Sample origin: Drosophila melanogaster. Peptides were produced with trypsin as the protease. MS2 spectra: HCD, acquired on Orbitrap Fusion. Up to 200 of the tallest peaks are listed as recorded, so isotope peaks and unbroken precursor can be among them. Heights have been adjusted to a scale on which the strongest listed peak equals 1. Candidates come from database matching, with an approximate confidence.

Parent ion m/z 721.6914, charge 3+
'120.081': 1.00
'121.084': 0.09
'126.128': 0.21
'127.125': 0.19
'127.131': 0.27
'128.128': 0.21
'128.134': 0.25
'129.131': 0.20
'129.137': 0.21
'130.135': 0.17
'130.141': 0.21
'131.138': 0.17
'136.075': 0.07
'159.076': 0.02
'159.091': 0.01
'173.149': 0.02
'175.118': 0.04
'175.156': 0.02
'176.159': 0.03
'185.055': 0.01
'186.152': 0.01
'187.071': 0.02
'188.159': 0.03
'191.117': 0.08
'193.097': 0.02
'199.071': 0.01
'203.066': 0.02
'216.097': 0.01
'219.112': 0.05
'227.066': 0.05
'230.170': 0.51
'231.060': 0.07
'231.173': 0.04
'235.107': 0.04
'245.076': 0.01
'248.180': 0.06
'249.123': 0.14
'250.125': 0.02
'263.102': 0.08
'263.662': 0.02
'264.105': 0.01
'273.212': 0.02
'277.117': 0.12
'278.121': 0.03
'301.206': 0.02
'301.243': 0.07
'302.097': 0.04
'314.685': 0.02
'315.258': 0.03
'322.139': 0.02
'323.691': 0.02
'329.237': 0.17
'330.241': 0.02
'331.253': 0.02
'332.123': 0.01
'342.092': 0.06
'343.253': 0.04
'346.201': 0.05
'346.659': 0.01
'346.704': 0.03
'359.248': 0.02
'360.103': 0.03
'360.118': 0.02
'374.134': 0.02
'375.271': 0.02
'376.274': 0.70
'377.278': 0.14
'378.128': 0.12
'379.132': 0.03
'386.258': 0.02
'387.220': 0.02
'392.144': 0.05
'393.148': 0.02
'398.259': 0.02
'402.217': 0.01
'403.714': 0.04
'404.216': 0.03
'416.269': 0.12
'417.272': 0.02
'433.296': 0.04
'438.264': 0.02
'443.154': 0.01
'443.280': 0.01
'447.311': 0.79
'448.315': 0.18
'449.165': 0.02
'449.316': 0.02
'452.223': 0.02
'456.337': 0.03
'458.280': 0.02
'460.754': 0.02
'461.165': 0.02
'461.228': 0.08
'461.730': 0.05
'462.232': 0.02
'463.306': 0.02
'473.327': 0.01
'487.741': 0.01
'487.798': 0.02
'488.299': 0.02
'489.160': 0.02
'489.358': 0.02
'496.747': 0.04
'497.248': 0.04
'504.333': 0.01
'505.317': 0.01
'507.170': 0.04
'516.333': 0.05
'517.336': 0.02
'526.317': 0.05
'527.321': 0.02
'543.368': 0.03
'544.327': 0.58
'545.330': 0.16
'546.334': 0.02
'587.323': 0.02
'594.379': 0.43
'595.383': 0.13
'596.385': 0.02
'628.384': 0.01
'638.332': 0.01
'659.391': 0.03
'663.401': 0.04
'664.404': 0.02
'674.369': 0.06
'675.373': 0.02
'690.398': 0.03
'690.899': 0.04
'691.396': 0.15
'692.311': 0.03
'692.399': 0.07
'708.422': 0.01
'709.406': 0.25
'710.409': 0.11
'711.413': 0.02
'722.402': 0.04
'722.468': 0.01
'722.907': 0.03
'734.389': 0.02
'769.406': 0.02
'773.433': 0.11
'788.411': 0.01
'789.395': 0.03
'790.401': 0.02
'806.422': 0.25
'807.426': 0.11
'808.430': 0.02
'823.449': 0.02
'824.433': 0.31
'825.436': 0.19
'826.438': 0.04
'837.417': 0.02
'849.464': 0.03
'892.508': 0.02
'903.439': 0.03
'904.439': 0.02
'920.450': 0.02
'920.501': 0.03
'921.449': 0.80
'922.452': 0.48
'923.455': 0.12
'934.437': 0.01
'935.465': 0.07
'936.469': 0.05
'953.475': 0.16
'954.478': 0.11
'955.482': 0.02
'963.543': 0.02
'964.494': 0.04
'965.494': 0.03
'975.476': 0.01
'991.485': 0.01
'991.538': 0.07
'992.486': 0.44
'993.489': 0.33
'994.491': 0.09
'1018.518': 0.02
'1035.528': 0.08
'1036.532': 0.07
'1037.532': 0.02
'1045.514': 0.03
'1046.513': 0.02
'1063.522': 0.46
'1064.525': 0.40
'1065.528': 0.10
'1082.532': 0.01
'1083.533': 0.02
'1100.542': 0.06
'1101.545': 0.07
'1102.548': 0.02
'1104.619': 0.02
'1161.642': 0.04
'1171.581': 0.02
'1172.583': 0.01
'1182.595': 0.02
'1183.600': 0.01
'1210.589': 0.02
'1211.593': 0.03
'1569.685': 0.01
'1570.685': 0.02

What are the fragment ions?
376.274 y(1) +K[+229.1629], 447.311 y(2) +A, 594.379 y(3) +F, 709.406 y(4) +D, 824.433 y(5) +D, 953.475 y(6) +E, 1100.542 y(7) +F, 1171.581 y(8) +A, 329.237 b(1) +[+229.1629]-V, 416.269 b(2) +S, 544.327 b(3) +Q, 691.396 b(4) +F, 806.422 b(5) +D, 921.449 b(6) +D, 992.486 b(7) +A, 1063.522 b(8) +A, 1210.589 b(9) +F, 1569.685 b(12) +EDD, 359.248 y(1)-NH3, 346.201 y(4)-H2O++, 403.714 y(5)-H2O++, 935.465 y(6)-H2O, 1082.532 y(7)-H2O, 398.259 b(2)-H2O, 526.317 b(3)-H2O, 674.369 b(4)-NH3, 788.411 b(5)-H2O, 789.395 b(5)-NH3, 903.439 b(6)-H2O, 1045.514 b(8)-H2O, 301.243 a(1), 516.333 a(3), 663.401 a(4), 964.494 a(7), 1035.528 a(8), 1182.595 a(9), 159.076 int(DA-CO), 187.071 int(DA), 191.117 int(AF-CO), 203.066 int(DD-CO), 216.097 int(SQ), 219.112 int(AF), 227.066 int(ED-H2O), 231.060 int(DD), 235.107 int(FD-CO), 245.076 int(ED), 249.123 int(FE-CO), 263.102 int(FD), 277.117 int(FE), 302.097 int(DDA), 342.092 int(EDD-H2O), 360.103 int(EDD), 374.134 int(FED-H2O), 378.128 int(FDD), 392.144 int(FED), 449.165 int(FDDA), 507.170 int(FEDD), 120.081 F immonium, 230.170 tag ion, 126.128 reporter ion, 127.125 reporter ion, 127.131 reporter ion, 128.128 reporter ion, 128.134 reporter ion, 129.131 reporter ion, 129.137 reporter ion, 130.135 reporter ion, 130.141 reporter ion, 131.138 reporter ion, 121.084 F immonium iso1, 231.173 tag ion iso1, 250.125 int(FE-CO) iso1, 264.105 int(FD) iso1, 278.121 int(FE) iso1, 330.241 b(1) iso1, 346.704 y(4)-H2O++ iso1, 377.278 y(1) iso1, 379.132 int(FDD) iso1, 393.148 int(FED) iso1, 404.216 y(5)-H2O++ iso1, 417.272 b(2) iso1, 448.315 y(2) iso1, 449.316 y(2) iso2, 517.336 a(3) iso1, 527.321 b(3)-H2O iso1, 545.330 b(3) iso1, 546.334 b(3) iso2, 595.383 y(3) iso1, 596.385 y(3) iso2, 664.404 a(4) iso1, 675.373 b(4)-NH3 iso1, 692.399 b(4) iso1, 710.409 y(4) iso1, 711.413 y(4) iso2, 790.401 b(5)-NH3 iso1, 807.426 b(5) iso1, 808.430 b(5) iso2, 825.436 y(5) iso1, 826.438 y(5) iso2, 904.439 b(6)-H2O iso1, 922.452 b(6) iso1, 923.455 b(6) iso2, 936.469 y(6)-H2O iso1, 954.478 y(6) iso1, 955.482 y(6) iso2, 965.494 a(7) iso1, 993.489 b(7) iso1, 994.491 b(7) iso2, 1036.532 a(8) iso1, 1037.532 a(8) iso2, 1046.513 b(8)-H2O iso1, 1064.525 b(8) iso1, 1065.528 b(8) iso2, 1083.533 y(7)-H2O iso1, 1101.545 y(7) iso1, 1102.548 y(7) iso2, 1172.583 y(8) iso1, 1183.600 a(9) iso1, 1211.593 b(9) iso1, 1570.685 b(12) iso1

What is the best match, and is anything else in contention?
1. [+229.1629]-VSQFDDAAFEDDFAK[+229.1629], almost certain

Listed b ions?
b1, b2, b3, b4, b5, b6, b7, b8, b9 and b12.

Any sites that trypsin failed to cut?
None were missed.

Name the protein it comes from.
Protein disabled (Dab, P98081), residues 2110 to 2124.